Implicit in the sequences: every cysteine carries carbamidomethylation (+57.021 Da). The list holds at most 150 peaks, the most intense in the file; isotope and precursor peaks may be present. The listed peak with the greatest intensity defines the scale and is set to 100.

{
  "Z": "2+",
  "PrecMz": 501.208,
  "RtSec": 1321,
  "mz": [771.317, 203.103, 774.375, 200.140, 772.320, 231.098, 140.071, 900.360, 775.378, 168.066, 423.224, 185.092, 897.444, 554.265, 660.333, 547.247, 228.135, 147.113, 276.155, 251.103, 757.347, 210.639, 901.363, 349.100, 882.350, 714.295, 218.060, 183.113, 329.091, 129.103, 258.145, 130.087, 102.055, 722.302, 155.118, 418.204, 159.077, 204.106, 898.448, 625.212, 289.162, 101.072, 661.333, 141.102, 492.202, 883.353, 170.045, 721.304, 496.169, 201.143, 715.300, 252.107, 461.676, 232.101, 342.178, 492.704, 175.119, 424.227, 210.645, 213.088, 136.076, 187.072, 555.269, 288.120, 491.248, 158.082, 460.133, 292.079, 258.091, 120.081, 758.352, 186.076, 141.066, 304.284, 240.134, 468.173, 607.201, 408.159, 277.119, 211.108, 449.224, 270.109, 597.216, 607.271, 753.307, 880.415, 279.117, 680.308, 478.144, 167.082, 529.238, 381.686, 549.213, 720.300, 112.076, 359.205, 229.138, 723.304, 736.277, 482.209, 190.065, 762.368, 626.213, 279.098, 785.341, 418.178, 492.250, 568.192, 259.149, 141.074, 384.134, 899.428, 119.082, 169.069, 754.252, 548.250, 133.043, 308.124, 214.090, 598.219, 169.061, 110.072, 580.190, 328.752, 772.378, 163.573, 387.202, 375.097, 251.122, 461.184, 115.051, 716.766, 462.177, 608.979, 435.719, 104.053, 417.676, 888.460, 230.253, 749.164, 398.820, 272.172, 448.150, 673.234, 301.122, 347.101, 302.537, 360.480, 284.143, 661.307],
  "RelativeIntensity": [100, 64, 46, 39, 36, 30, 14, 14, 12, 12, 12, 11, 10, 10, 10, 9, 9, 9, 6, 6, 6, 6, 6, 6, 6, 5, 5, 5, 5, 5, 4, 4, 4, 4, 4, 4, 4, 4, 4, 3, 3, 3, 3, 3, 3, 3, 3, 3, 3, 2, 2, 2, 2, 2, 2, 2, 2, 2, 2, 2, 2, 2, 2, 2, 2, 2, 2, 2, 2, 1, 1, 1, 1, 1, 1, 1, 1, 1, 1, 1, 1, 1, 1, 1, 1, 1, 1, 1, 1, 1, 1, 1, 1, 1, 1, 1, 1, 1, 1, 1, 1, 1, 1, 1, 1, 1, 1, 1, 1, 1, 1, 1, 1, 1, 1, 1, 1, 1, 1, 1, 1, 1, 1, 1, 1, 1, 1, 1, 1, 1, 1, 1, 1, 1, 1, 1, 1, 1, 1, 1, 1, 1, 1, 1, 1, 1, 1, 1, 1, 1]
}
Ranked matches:
1) TEGCMFEK, probability 0.99
Elemental formula: C41H64N10O15S2 | Theoretical neutral mass: 1000.3994 Da | Explained intensity: 56% | Cleavages seen: 7 of 7 | Organism: Homo sapiens | Observed mass: 1000.401 Da
Identified fragments:
- 771.317: y6
- 203.103: a2
- 772.320: y6 13C
- 231.098: b2
- 900.360: y7
- 423.224: y3
- 554.265: y4
- 147.113: y1
- 276.155: y2
- 901.363: y7 13C
- 349.100: internal GCM
- 882.350: y7-H2O
- 714.295: y5
- 218.060: internal GC
- 329.091: internal EGC-H2O
- 129.103: y1-H2O
- 258.145: y2-H2O
- 130.087: y1-NH3
- 102.055: E immonium
- 159.077: internal EG-CO
- 204.106: a2 13C
- 492.202: prec-H2O++
- 883.353: y7-H2O 13C
- 496.169: internal GCMF
- 715.300: y5 13C
- 232.101: b2 13C
- 492.704: prec-H2O++ 13C
- 424.227: y3 13C
- 213.088: b2-H2O
- 187.072: internal EG
- 555.269: y4 13C
- 288.120: b3
- 292.079: internal CM
- 120.081: F immonium
- 408.159: internal MFE
- 277.119: internal FE
- 270.109: b3-H2O
- 753.307: y6-H2O
- 279.117: internal MF
- 478.144: internal EGCM
- 190.065: internal GC-CO
- 568.192: internal CMFE
- 259.149: y2-H2O 13C
- 133.043: C(cam) immonium
- 214.090: b2-H2O 13C
- 169.061: internal EG-H2O
- 251.122: internal MF-CO
- 104.053: M immonium
- 448.150: b4
- 347.101: internal EGC

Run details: Species: Homo sapiens. Conditions of this sample: strain: U2OS; material: cells; method: Q Exactive HF; fraction: F0. The sample was digested using trypsin. For these spectra the fragmentation method was HCD.